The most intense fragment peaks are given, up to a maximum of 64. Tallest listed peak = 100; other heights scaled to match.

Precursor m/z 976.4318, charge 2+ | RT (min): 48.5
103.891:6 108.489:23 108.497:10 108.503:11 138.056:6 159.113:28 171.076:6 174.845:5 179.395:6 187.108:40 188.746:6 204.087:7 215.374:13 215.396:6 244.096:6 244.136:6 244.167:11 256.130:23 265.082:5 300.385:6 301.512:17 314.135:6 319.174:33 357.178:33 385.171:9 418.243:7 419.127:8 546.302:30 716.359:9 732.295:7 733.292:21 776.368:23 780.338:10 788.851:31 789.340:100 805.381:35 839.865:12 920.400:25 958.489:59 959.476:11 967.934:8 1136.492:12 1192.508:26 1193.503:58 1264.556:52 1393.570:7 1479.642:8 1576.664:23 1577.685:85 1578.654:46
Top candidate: SVSTPSEAGSQ(+0.98)DSGDGAVGSR [0.98]
Modifications: deamidation on Q11; Elemental formula: C75H122N24O37; Matched intensity: 60%; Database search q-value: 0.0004; Order not shown by the fragments: S1-V2, P5-S6, S10-Q11, S13-D15, G16-A17, G19-R21
Peak identities: {"y17^2": 789.340, "y17": 1577.685, "y13": 1193.503, "y14": 1264.556, "b2": 187.108, "y9": 805.381, "b4-H2O": 357.178, "y3": 319.174, "y6": 546.302, "a2": 159.113, "y10": 920.400, "b3-H2O": 256.130, "y12": 1136.492, "y18^2": 839.865, "y17-H2O^2": 780.338, "int(PSEA)": 385.171, "y16-NH3^2": 732.295, "y15": 1393.570, "y4": 418.243, "y2-H2O": 244.136, "int(DGA)": 244.096, "int(PSE)": 314.135}

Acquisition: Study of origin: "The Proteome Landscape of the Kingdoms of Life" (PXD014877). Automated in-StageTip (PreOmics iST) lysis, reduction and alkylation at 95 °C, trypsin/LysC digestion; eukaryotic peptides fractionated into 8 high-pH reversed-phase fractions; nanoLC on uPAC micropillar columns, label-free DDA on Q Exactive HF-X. Experimental condition: organism: Gallus gallus; fraction: high-pH fraction 7. Digestion enzyme: trypsin. These are HCD spectra.